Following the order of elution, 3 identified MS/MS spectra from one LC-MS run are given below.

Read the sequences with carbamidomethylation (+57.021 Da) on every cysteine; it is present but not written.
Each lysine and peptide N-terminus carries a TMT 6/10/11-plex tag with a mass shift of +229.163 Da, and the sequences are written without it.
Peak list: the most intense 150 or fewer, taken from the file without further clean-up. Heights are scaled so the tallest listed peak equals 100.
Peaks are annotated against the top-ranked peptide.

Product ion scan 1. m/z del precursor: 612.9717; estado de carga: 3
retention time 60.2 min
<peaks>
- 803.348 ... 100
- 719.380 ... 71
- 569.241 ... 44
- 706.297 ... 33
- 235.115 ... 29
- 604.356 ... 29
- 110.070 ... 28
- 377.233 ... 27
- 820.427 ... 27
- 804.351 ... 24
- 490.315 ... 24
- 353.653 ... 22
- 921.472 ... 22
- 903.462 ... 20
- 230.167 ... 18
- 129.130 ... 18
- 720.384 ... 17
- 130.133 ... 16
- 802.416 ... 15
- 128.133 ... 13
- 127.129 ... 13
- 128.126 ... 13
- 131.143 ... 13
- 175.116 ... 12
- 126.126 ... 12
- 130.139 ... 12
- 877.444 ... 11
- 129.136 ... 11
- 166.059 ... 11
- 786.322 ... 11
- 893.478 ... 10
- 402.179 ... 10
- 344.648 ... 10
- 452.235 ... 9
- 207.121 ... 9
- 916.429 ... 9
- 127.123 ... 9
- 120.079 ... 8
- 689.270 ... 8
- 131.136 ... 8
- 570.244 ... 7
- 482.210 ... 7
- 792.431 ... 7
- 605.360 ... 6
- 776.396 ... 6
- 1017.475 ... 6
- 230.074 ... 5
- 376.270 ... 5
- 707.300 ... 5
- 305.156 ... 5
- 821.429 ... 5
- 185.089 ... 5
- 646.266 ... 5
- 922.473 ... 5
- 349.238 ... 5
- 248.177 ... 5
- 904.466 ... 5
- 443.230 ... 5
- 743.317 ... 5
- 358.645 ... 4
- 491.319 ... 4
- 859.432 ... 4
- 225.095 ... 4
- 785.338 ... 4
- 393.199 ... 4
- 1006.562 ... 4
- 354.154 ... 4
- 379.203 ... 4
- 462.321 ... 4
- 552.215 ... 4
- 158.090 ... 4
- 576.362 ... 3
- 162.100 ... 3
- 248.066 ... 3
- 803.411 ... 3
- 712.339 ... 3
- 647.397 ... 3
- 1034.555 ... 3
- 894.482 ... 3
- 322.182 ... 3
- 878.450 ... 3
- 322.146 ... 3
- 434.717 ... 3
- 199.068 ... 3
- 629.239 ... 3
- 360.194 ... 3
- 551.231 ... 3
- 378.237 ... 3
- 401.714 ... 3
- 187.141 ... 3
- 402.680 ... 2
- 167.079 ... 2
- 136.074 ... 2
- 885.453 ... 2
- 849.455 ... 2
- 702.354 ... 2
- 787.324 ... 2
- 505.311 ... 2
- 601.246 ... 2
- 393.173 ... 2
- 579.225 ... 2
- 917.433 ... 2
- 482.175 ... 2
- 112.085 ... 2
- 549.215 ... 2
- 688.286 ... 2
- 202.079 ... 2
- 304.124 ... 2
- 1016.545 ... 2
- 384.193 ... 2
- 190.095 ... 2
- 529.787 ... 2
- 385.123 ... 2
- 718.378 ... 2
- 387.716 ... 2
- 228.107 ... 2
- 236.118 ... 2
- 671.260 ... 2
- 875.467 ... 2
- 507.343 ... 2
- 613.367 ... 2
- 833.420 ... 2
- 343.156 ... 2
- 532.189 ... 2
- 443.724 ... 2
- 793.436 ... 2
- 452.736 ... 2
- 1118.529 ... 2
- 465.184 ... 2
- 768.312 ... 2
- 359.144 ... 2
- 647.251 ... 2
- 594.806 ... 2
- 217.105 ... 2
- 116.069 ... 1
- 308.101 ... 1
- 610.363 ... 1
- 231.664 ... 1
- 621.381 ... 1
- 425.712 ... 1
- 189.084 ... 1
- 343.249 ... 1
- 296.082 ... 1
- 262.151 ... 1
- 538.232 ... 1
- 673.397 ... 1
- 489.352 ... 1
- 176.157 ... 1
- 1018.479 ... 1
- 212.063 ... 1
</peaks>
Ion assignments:
mz,ion
175.116,y1
322.182,y2
482.210,y3
569.241,y4
706.297,y5
353.653,y5 2+
803.348,y6
402.179,y6 2+
916.429,y7
1017.475,y8
1118.529,y9
377.233,b1
490.315,b2
604.356,b3
719.380,b4
820.427,b5
921.472,b6
1034.555,b7
158.090,y1-NH3
305.156,y2-NH3
465.184,y3-NH3
551.231,y4-H2O
552.215,y4-NH3
688.286,y5-H2O
689.270,y5-NH3
344.648,y5-H2O 2+
785.338,y6-H2O
786.322,y6-NH3
393.173,y6-H2O 2+
702.354,b4-NH3
802.416,b5-H2O
903.462,b6-H2O
1016.545,b7-H2O
349.238,a1
462.321,a2
576.362,a3
792.431,a5
893.478,a6
1006.562,a7
202.079,ND-CO internal
207.121,PH-CO internal
225.095,HS internal
230.074,ND internal
235.115,PH internal
248.066,SC internal
308.101,CF internal
322.146,PHS internal
343.156,LND internal
385.123,HSC internal
482.175,PHSC internal
532.189,HSCF internal
629.239,PHSCF internal
110.070,immonium H
112.085,immonium R-NH3
120.079,immonium F
230.167,cleaved tag
126.126,tag reporter
127.123,tag reporter
127.129,tag reporter
128.126,tag reporter
128.133,tag reporter
129.130,tag reporter
129.136,tag reporter
130.133,tag reporter
130.139,tag reporter
131.136,tag reporter
131.143,tag reporter
236.118,PH internal M+1
354.154,y5 2+ M+1
378.237,b1 M+1
402.680,y6 2+ M+1
491.319,b2 M+1
570.244,y4 M+1
605.360,b3 M+1
707.300,y5 M+1
720.384,b4 M+1
787.324,y6-NH3 M+1
793.436,a5 M+1
804.351,y6 M+1
821.429,b5 M+1
894.482,a6 M+1
904.466,b6-H2O M+1
917.433,y7 M+1
922.473,b6 M+1
1018.479,y8 M+1
Suggested sequence: FLNDTTLPHSCFR [secure, 99%]
Modified residues: only the fixed ones
Calculated monoisotopic mass: 1835.9191 Da
Protein match: Unconventional myosin-Ib (Myo1b, P46735)
Observed mass: 1835.893 Da

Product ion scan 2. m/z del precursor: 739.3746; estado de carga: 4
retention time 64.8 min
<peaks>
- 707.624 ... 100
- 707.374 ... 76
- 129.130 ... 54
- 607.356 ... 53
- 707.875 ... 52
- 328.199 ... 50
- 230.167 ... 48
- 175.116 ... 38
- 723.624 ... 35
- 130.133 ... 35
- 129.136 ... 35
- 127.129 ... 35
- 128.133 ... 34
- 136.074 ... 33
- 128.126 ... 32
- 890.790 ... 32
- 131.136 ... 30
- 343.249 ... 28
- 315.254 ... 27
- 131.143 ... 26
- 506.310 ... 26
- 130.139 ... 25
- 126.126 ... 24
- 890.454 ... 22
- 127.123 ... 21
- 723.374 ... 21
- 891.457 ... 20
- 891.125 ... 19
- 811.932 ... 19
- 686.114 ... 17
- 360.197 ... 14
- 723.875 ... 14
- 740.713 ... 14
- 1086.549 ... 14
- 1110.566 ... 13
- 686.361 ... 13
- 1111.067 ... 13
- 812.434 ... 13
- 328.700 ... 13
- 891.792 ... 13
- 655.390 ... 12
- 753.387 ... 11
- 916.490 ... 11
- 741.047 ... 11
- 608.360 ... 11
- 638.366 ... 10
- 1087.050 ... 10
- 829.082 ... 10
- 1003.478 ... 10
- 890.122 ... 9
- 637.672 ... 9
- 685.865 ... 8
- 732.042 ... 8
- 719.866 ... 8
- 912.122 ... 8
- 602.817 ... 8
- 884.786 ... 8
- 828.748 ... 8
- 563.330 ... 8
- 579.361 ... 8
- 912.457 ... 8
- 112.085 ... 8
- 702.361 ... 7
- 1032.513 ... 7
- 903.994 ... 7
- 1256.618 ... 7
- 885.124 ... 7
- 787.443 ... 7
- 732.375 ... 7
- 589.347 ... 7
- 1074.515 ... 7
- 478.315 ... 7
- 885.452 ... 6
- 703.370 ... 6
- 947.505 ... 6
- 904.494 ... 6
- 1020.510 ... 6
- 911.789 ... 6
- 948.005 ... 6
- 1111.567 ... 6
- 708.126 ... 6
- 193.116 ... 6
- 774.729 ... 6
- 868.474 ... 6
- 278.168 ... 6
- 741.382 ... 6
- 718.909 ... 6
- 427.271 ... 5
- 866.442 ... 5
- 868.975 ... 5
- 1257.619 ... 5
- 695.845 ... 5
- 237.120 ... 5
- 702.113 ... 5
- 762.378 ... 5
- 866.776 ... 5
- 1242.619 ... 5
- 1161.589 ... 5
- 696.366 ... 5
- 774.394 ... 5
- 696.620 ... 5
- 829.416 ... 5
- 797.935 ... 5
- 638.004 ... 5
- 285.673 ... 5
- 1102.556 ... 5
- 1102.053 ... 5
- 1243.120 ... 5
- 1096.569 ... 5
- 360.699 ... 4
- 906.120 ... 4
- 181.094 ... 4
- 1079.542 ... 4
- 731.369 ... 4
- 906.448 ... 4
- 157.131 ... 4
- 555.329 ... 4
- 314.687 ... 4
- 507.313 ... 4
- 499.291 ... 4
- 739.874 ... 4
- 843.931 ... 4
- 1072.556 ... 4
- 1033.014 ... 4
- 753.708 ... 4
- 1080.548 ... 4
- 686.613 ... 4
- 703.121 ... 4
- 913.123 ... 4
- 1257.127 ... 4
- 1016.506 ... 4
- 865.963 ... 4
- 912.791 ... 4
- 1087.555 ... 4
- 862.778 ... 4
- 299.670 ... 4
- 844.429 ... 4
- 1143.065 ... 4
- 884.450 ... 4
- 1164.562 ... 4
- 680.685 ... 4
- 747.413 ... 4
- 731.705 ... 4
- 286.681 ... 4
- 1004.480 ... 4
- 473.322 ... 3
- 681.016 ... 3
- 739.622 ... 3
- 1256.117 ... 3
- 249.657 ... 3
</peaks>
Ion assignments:
mz,ion
175.116,y1
286.681,y4 2+
360.197,y5 2+
343.249,b1
506.310,b2
607.356,b3
843.931,b10 2+
427.271,y3-NH3
555.329,y4-NH3
278.168,y4-NH3 2+
655.390,y5-CH4SO
702.361,y5-NH3
328.199,y5-CH4SO 2+
1020.510,y8-CH4SO
589.347,b3-H2O
787.443,b5-CH4SO
916.490,b6-CH4SO
1079.542,b7-CH4SO
315.254,a1
478.315,a2
579.361,a3
723.374,p-CH4SO 4+
112.085,immonium R-NH3
136.074,immonium Y
230.167,cleaved tag
126.126,tag reporter
127.123,tag reporter
127.129,tag reporter
128.126,tag reporter
128.133,tag reporter
129.130,tag reporter
129.136,tag reporter
130.133,tag reporter
130.139,tag reporter
131.136,tag reporter
131.143,tag reporter
328.700,y5-CH4SO 2+ M+1
360.699,y5 2+ M+1
507.313,b2 M+1
608.360,b3 M+1
703.370,y5-NH3 M+1
723.624,p-CH4SO 4+ M+1
723.875,p-CH4SO 4+ M+2
844.429,b10 2+ M+1
1080.548,b7-CH4SO M+1
Suggested sequence: IYTPM(+15.99)EYKGELASYDM(+15.99)QLRR [probable, 90%]
Modified residues: oxidation on M5 and oxidation on M16
Calculated monoisotopic mass: 2953.5083 Da
Protein match: Isocitrate dehydrogenase [NAD] subunit, mitochondrial (Idh3b, Q91VA7)
Observed mass: 2953.469 Da

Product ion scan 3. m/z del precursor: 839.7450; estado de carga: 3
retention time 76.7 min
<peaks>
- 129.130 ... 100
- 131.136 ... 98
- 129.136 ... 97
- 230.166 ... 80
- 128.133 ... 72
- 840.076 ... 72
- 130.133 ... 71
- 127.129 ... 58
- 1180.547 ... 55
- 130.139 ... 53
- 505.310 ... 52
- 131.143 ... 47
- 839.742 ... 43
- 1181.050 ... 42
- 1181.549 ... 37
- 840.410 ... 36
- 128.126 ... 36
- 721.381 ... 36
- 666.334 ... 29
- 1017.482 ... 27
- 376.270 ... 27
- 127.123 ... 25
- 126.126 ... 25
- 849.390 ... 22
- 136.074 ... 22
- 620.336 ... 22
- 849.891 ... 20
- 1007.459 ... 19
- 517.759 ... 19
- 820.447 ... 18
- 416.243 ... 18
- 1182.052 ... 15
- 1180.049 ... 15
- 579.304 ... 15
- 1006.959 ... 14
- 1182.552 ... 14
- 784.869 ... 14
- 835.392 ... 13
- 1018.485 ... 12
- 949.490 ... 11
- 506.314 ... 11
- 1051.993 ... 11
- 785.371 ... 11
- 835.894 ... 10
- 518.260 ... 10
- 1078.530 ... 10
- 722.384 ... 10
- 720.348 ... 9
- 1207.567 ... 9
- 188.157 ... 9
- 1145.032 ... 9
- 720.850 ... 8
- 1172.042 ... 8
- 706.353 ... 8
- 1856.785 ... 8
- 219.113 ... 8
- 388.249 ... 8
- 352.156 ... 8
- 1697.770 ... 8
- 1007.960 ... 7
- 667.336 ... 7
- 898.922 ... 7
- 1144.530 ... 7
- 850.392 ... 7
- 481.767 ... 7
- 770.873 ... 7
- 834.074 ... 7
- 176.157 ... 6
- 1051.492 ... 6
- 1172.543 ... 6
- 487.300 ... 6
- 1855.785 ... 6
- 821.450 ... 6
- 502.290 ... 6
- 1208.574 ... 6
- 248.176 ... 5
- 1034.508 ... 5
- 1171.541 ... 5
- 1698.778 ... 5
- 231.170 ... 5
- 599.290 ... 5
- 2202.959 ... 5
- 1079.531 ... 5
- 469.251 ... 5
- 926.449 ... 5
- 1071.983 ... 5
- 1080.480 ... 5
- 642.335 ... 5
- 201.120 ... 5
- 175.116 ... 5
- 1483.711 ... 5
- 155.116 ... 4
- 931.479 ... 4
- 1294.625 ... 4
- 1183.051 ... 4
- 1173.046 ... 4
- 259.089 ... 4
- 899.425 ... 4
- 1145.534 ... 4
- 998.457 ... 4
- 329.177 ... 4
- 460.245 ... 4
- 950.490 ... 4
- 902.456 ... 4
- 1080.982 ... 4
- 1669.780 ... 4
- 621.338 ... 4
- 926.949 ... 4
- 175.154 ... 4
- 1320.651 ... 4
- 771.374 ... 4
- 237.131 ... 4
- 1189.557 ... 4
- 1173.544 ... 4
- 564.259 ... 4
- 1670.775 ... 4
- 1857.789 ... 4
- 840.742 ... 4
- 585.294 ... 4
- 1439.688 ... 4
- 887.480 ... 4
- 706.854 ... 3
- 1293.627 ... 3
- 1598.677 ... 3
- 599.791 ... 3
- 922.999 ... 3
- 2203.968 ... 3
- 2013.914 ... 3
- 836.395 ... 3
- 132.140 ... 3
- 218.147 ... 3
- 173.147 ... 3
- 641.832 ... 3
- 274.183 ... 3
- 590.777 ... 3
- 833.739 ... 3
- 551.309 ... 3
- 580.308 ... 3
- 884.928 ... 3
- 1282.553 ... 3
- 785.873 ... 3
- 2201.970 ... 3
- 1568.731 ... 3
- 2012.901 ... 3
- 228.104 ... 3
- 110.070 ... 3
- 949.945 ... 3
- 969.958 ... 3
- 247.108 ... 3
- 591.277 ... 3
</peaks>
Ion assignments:
mz,ion
376.270,y1
505.310,y2
620.336,y3
721.381,y4
820.447,y5
949.490,y6
1078.530,y7
1207.567,y8
1320.651,y9
1483.711,y10
926.449,y13 2+
969.958,y14 2+
1051.492,y15 2+
416.243,b1
579.304,b2
666.334,b3
460.245,b5 2+
1034.508,b6
517.759,b6 2+
599.290,b7 2+
1439.688,b9
720.348,b9 2+
1568.731,b10
784.869,b10 2+
1697.770,b11
849.390,b11 2+
898.922,b12 2+
2012.901,b14
1006.959,b14 2+
487.300,y2-H2O
931.479,y6-H2O
1189.557,y8-H2O
902.456,b5-NH3
1017.482,b6-NH3
1180.547,b7-NH3
590.777,b7-NH3 2+
1293.627,b8-NH3
388.249,a1
551.309,a2
1669.780,a11
833.739,p-H2O 3+
834.074,p-NH3 3+
839.742,p 3+
201.120,VT internal
259.089,EE internal
136.074,immonium Y
230.166,cleaved tag
126.126,tag reporter
127.123,tag reporter
127.129,tag reporter
128.126,tag reporter
128.133,tag reporter
129.130,tag reporter
129.136,tag reporter
130.133,tag reporter
130.139,tag reporter
131.136,tag reporter
131.143,tag reporter
132.140,tag reporter M+1
231.170,cleaved tag M+1
506.314,y2 M+1
518.260,b6 2+ M+1
580.308,b2 M+1
591.277,b7-NH3 2+ M+1
599.791,b7 2+ M+1
621.338,y3 M+1
667.336,b3 M+1
720.850,b9 2+ M+1
722.384,y4 M+1
785.371,b10 2+ M+1
785.873,b10 2+ M+2
821.450,y5 M+1
840.076,p 3+ M+1
840.410,p 3+ M+2
840.742,p 3+ M+3
849.891,b11 2+ M+1
850.392,b11 2+ M+2
899.425,b12 2+ M+1
926.949,y13 2+ M+1
950.490,y6 M+1
1007.459,b14 2+ M+1
1007.960,b14 2+ M+2
1018.485,b6-NH3 M+1
1051.993,y15 2+ M+1
1079.531,y7 M+1
1181.549,b7-NH3 M+1
1182.552,b7-NH3 M+2
1208.574,y8 M+1
1294.625,b8-NH3 M+1
1670.775,a11 M+1
1698.778,b11 M+1
2013.914,b14 M+1
Suggested sequence: WYSPRDYIEEEVTDEK [secure, 99%]
Modified residues: only the fixed ones
Calculated monoisotopic mass: 2516.2477 Da
Protein match: Rab3 GTPase-activating protein catalytic subunit (Rab3gap1, Q80UJ7)
Observed mass: 2516.213 Da

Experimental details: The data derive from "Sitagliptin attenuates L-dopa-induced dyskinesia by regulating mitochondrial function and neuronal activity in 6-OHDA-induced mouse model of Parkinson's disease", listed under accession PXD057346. The sample originates from Mus musculus. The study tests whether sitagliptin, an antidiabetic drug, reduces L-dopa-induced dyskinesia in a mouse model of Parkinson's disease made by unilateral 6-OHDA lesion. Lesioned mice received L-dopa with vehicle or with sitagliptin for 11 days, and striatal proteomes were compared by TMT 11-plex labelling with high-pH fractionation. Experimental condition: run type: fraction series; material: striatum; mixed conditions: vehicle + L-dopa and sitagliptin + L-dopa; fraction: fraction 09. Cleaved with trypsin. Setup: Orbitrap Exploris 240, HCD.